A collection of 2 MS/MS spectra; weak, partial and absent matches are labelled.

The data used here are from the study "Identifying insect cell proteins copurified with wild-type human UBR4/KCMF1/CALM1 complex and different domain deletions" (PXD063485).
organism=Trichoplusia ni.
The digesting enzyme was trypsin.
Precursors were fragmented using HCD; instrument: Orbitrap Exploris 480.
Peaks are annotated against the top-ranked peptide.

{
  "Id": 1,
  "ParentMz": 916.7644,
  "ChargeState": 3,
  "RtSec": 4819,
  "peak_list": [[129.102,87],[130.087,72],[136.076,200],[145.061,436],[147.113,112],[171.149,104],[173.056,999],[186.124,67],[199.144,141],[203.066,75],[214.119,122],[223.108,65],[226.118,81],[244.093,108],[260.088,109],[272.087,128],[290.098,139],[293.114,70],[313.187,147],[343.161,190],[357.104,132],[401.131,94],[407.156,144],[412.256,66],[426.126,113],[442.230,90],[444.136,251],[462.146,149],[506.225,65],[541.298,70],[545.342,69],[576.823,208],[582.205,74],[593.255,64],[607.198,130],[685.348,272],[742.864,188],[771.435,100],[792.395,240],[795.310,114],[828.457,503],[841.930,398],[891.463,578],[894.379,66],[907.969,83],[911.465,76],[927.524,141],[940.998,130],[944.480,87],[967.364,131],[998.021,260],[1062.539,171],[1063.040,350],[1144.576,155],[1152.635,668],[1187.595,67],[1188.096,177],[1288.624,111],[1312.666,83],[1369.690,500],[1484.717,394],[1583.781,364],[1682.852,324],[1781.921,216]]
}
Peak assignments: y1 (147.113), y4 (545.342), y6 (771.435), y7 (828.457), y8 (927.524), y10 (1152.635), y10^2 (576.823), y11 (1312.666), y12 (1369.690), y12^2 (685.348), y13 (1484.717), y13^2 (742.864), y14 (1583.781), y14^2 (792.395), y15 (1682.852), y15^2 (841.930), y16 (1781.921), y16^2 (891.463), y17^2 (940.998), y18^2 (998.021), y19^2 (1062.539), y21^2 (1187.595), y23^2 (1288.624), b1 (173.056), b2 (260.088), b4 (462.146), b8 (967.364), y1-H2O (129.102), y1-NH3 (130.087), b3-H2O (357.104), b4-H2O (444.136), b5-H2O (607.198), a1 (145.061), internal VV-CO (171.149), internal NV-CO (186.124), internal VV (199.144), internal SD (203.066), internal NV (214.119), internal PQ (226.118), internal EN (244.093), internal SDS-H2O (272.087), internal SDS (290.098), internal YE (293.114), internal NVV (313.187), internal ENV (343.161), internal YEN (407.156), internal NVVV (412.256), internal ENVV (442.230), internal YENV (506.225), immonium Y (136.076), y19^2 M+1 (1063.040), y21^2 M+1 (1188.096)
Peptide: [+43.0058]-ESDSYENVVVVDGC[+57.0215]PQVGPERLEK
Confidence: fairly confident
Next best: none close
Monoisotopic mass: 2747.2708 Da
Order not fixed by the main ion series: P15-Q16, P19-E20, R21-E23

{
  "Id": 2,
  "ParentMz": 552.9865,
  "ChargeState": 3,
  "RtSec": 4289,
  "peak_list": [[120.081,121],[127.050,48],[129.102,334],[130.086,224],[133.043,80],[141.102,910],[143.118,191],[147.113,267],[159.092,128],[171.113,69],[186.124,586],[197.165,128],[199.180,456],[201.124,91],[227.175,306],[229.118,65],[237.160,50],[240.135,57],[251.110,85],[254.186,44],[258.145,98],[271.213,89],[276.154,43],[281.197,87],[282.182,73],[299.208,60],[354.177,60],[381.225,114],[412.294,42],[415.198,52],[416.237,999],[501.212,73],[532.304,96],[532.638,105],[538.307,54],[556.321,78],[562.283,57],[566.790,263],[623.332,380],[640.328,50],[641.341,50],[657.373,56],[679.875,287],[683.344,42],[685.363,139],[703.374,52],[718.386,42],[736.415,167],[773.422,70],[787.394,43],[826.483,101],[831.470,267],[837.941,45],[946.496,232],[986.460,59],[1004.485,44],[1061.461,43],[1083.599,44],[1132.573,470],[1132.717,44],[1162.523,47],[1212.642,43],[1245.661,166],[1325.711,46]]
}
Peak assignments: y1 (147.113), y2 (276.154), y5 (562.283), y6 (718.386), y7 (831.470), y7^2 (416.237), y8 (946.496), y9 (1132.573), y9^2 (566.790), y10 (1245.661), y10^2 (623.332), y11^2 (679.875), y12^2 (736.415), b1 (186.124), b2 (299.208), b3 (412.294), b6 (826.483), y1-H2O (129.102), y1-NH3 (130.086), y2-H2O (258.145), b2-H2O (281.197), b2-NH3 (282.182), b2-H2O^2 (141.102), b4-H2O^2 (254.186), a2 (271.213), internal LI-CO (199.180), internal DI-CO (201.124), internal LI (227.175), internal DI (229.118), internal IWD (415.198), immonium W (159.092)
Peptide: [+57.0215]-KLIIWDIRTGQEK
Confidence: leaning
Next best: K[+57.0215]LIIWDIRTGQEK [doubtful]